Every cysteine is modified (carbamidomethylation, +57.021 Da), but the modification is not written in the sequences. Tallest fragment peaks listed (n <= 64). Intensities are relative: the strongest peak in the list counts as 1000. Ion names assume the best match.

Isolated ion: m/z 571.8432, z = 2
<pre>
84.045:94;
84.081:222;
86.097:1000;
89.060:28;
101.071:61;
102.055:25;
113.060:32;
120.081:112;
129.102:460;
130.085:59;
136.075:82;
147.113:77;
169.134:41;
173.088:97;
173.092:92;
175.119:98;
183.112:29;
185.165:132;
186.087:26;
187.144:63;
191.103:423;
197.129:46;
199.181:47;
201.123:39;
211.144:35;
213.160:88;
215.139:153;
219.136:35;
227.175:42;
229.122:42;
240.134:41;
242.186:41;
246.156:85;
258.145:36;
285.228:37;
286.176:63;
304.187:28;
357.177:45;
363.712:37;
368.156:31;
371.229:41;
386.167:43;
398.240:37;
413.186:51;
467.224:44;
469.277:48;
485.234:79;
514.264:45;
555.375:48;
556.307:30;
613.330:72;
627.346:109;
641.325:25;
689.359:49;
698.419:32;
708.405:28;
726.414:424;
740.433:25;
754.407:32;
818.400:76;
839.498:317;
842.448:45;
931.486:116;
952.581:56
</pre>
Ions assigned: {"191.103": "y2 +TA", "304.187": "y3 +L", "242.186": "b2 +IK", "371.229": "b3 +E", "556.307": "b6 +AGG", "627.346": "b7 +A", "726.414": "b8 +V", "363.712": "b8(2+)", "839.498": "b9 +I", "952.581": "b10 +L", "173.092": "y2-H2O", "286.176": "y3-H2O", "708.405": "b8-H2O", "698.419": "a8", "185.165": "int VI-CO", "186.087": "int AGG", "187.144": "int LT-CO", "197.129": "int LT-H2O", "199.181": "int IL-CO", "213.160": "int VI", "215.139": "int LT", "227.175": "int IL", "240.134": "int KE-H2O", "258.145": "int KE", "84.045": "immonium E-H2O", "84.081": "immonium K-NH3", "86.097": "immonium L/I", "102.055": "immonium E"}
Sequences that fit:
  IKEAGGAVILTA 50%
  LKEAGGAVILTA 50%

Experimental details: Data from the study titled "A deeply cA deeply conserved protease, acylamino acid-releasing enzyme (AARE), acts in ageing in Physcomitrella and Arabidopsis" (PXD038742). Conditions of this sample: organism: Physcomitrella patens. The protein sample was treated with trypsin for digestion. Instrument: Q Exactive.